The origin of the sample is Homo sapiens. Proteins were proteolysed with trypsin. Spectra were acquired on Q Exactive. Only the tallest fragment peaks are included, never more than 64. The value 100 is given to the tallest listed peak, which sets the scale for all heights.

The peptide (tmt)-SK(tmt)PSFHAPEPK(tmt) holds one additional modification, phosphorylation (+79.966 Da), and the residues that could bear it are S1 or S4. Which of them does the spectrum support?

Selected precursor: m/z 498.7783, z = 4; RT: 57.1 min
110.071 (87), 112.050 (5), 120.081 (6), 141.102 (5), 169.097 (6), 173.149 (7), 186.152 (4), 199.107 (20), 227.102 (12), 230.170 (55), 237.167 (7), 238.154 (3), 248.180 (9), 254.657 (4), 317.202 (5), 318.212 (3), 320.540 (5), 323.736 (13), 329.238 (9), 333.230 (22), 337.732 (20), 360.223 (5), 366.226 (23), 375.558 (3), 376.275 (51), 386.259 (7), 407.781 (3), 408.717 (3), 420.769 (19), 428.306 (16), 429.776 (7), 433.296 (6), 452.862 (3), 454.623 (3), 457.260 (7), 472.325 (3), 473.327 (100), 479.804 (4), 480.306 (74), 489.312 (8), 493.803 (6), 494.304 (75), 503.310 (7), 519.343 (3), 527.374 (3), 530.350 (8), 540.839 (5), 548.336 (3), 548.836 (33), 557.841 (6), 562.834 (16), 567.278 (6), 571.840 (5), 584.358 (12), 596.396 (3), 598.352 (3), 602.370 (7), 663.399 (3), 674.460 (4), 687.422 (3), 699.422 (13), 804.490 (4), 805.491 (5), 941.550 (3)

The position is S4, as in (tmt)-SK(tmt)PS(ph)FHAPEPK(tmt). The ion evidence from b1 at 317.202, b2 2+ at 337.732 and b3 2+ at 386.259 matches a modified S4 and not a modification on S1.

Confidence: almost certain
Annotated peaks: 376.275 = y1, 473.327 = y2, 237.167 = y2 2+, 602.370 = y3, 699.422 = y4, 317.202 = b1, 674.460 = b2, 337.732 = b2 2+, 386.259 = b3 2+, 584.358 = y3-H2O, 420.769 = b4-H3PO4 2+, 494.304 = b5-H3PO4 2+, 562.834 = b6-H3PO4 2+, 598.352 = b7-H3PO4 2+, 141.102 = int AP-CO, 169.097 = int AP, 199.107 = int PE-CO, 227.102 = int PE, 110.071 = imm H, 120.081 = imm F, 230.170 = cleaved tag